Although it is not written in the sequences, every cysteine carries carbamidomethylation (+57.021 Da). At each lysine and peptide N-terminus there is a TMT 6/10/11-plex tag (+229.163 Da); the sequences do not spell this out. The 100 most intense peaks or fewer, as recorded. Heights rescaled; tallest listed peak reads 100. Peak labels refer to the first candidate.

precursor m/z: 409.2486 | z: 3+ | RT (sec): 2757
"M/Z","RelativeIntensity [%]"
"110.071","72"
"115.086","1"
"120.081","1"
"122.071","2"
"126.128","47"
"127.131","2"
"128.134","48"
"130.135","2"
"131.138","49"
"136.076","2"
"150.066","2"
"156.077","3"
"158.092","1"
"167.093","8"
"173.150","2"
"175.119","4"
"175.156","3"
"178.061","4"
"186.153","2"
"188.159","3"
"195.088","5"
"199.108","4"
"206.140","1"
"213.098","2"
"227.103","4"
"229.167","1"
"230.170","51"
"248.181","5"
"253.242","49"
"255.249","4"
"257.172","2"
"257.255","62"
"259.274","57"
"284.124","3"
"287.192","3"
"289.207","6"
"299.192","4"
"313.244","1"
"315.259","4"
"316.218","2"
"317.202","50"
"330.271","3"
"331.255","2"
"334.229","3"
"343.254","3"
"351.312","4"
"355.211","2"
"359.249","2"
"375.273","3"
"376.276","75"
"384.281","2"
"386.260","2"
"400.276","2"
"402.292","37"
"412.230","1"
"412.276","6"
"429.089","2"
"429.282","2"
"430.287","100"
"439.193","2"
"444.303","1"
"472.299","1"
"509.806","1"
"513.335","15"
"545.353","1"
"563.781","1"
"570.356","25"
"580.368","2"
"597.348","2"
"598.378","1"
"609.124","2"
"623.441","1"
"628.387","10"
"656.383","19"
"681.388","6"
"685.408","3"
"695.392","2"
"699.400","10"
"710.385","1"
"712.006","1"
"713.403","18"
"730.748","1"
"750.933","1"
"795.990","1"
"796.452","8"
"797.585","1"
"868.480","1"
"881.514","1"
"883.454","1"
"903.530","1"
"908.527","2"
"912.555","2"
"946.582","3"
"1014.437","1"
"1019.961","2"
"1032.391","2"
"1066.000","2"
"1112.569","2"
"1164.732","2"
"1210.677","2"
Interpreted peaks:
* 376.28 = y1 +K
* 513.34 = y2 +H
* 257.17 = y2(2+)
* 570.36 = y3 +G
* 699.40 = y4 +E
* 796.45 = y5 +P
* 317.20 = b1 +S
* 430.29 = b2 +I
* 656.38 = b4 +PE
* 713.40 = b5 +G
* 359.25 = y1-NH3
* 681.39 = y4-H2O
* 412.28 = b2-H2O
* 695.39 = b5-H2O
* 289.21 = a1
* 402.29 = a2
* 628.39 = a4
* 685.41 = a5
* 167.09 = int. GH-CO
* 195.09 = int. GH
* 199.11 = int. PE-CO
* 227.10 = int. PE
* 284.12 = int. PEG
* 110.07 = imm. H
* 230.17 = intact tag
* 126.13 = reporter
* 127.13 = reporter
* 128.13 = reporter
* 130.14 = reporter
* 131.14 = reporter
Likeliest peptide: SIPEGHK
ID confidence: secure
Formula: C49[13C]8H94N12[15N]2O15; Calculated monoisotopic mass: 1224.7232 Da; Precursor error: +0.6 ppm; Intensity explained: 69%; Cleavages seen: 6 of 6; Protein match: Signal recognition particle subunit SRP68 (MGAL_10B033792, A0A8B6H4W1); Location: 386-392; Organism: Mytilus galloprovincialis; Stretches of unproven order: none

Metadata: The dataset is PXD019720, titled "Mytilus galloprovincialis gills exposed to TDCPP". The analysed material came from Mytilus galloprovincialis. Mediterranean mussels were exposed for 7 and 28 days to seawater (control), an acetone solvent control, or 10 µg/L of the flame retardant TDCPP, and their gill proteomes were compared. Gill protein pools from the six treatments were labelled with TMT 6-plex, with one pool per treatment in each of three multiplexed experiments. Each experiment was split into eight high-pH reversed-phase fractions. Experimental condition: run type: fraction series; material: gills; mixed conditions: control, solvent control (acetone) and TDCPP 10 µg/L at 7 and 28 days; extract: high pH reversed-phase peptide fraction; fraction: fraction 7. The digestion used trypsin. Acquisition instrument: LTQ Orbitrap Elite.